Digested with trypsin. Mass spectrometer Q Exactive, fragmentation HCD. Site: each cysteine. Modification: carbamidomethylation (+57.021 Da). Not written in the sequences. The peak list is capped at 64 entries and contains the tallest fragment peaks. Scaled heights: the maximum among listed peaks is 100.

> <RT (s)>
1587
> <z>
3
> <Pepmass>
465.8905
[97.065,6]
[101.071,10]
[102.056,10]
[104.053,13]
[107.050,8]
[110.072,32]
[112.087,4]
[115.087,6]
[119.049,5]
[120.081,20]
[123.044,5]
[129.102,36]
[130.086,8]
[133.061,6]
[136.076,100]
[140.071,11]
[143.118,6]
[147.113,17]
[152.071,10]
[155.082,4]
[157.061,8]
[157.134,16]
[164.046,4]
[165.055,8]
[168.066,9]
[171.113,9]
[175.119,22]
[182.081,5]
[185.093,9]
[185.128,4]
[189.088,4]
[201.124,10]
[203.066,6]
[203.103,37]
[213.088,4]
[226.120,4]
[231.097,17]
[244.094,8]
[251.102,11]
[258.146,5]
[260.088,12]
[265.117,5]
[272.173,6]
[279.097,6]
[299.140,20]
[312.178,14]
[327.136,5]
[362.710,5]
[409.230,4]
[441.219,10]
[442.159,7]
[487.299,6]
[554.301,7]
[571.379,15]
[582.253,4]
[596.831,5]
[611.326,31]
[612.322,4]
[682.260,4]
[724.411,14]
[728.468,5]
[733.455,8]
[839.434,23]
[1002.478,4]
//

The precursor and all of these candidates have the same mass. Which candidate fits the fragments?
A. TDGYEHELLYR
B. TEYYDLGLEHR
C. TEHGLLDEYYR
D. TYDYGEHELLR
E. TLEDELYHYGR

Selected: B, TEYYDLGLEHR.

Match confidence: 0.99
Fragment annotation: 102.06: imm(E); 110.07: imm(H); 112.09: imm(R-NH3); 136.08: imm(Y); 143.12: internal-LG-CO; 171.11: internal-LG; 175.12: y1; 203.10: a2; 213.09: b2-H2O; 231.10: b2; 251.10: internal-YD-CO; 279.10: internal-YD; 299.14: internal-YY-CO; 312.18: y2; 327.14: internal-YY; 362.71: y6^2; 441.22: y3; 442.16: internal-YYD; 554.30: y4; 611.33: y5; 724.41: y6; 839.43: y7